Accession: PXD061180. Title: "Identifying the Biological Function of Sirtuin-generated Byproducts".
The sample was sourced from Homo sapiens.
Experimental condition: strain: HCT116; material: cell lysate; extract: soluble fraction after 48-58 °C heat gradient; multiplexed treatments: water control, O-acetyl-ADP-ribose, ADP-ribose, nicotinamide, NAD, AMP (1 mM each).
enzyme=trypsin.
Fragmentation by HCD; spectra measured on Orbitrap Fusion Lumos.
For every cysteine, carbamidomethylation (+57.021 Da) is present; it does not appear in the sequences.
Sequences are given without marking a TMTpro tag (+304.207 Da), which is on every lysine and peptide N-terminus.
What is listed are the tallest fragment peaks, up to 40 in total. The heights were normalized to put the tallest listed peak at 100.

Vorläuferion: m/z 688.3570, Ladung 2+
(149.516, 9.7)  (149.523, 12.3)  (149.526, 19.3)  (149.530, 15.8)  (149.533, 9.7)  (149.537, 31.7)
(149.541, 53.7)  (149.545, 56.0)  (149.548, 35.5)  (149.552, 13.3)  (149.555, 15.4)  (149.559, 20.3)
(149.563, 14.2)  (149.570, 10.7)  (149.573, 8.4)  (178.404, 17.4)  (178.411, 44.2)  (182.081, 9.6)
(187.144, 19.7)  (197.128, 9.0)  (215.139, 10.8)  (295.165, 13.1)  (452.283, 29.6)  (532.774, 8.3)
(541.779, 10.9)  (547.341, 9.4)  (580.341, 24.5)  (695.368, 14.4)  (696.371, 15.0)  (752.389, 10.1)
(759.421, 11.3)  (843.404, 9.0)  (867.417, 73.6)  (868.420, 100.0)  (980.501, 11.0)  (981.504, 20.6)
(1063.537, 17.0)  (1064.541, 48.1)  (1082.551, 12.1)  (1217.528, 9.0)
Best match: FQDGDLTLY (prob. 0.99)
Modified residues: only the fixed ones
Chemical formula: C57[13C]7H95N11[15N]2O20
Calculated mass: 1374.6992 Da
Mass error: +0.2 ppm
Intensity explained: 23%
Bonds covered: 8 of 8
Protein's organism: Homo sapiens
Peptide ends: one end was not made by the enzyme
Fragment assignments: y1 (182.08), y2 (295.17), b1 (452.28), b2 (580.34), b3 (695.37), b4 (752.39), b5 (867.42), b6 (980.50), b7-H2O (1063.54)